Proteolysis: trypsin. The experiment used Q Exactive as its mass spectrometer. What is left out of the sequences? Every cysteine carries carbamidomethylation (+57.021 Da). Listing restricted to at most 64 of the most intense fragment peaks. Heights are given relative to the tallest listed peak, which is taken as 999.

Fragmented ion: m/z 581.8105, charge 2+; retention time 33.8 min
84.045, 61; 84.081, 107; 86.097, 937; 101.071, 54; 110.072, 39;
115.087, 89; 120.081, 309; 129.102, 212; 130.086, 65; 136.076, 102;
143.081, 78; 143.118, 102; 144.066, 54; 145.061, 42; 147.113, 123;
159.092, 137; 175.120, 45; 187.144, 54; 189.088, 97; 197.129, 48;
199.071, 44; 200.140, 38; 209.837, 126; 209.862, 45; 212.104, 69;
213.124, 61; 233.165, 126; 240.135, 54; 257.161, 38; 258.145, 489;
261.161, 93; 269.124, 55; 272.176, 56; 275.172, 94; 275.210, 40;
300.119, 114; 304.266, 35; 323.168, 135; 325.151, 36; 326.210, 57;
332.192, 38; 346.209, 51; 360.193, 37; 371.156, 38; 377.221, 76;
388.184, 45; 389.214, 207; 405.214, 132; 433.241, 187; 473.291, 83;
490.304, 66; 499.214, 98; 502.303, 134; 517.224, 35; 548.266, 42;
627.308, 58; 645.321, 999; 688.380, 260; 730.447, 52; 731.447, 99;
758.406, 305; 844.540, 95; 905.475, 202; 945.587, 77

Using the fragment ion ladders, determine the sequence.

Given a precursor m/z of 581.8105 and a charge of 2+, the neutral mass equals 1161.606 Da.

y series | from C-terminus | start H2O + H+ (19.018):
y1 147.113: +128.095 = K
y2 275.172: +128.059 = Q
y3 346.209: +71.037 = A
y4 433.241: +87.032 = S
y5 548.266: +115.025 = D
y6 645.321: +97.055 = P
y7 758.406: +113.085 = L/I
y8 905.475: +147.069 = F
Delta (MH+ - last y): 257.14 = a gap consistent with E + K, or R + T

b series, reading in from the N-terminus, initial value a proton (1.007):
b2 145.061: +144.054 = a gap consistent with G + S
b3 258.145: +113.084 = L/I
b4 405.214: +147.069 = F

Sequence with mass gaps: [144.054 Da]LFLPDSAQK. Read L as L or I.

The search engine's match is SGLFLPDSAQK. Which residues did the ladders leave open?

Gap 144.054 -> SG (144.053)
Peptide mass: 1161.603 Da (calculated).

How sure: 0.99
Assignments:
| m/z | ion |
|---|---|
| 147.113 | y1 |
| 275.172 | y2 |
| 346.209 | y3 |
| 433.241 | y4 |
| 548.266 | y5 |
| 645.321 | y6 |
| 758.406 | y7 |
| 905.475 | y8 |
| 145.061 | b2 |
| 258.145 | b3 |
| 405.214 | b4 |
| 129.102 | y1-H2O |
| 130.086 | y1-NH3 |
| 257.161 | y2-H2O |
| 627.308 | y6-H2O |
| 240.135 | b3-H2O |
| 377.221 | a4 |
| 233.165 | internal-LF-CO |
| 261.161 | internal-LF |
| 300.119 | internal-PDS |
| 371.156 | internal-PDSA |
| 499.214 | internal-PDSAQ |
| 84.045 | Q-NH3 immonium |
| 84.081 | K-NH3 immonium |
| 86.097 | L/I immonium |
| 101.071 | Q immonium |
| 120.081 | F immonium |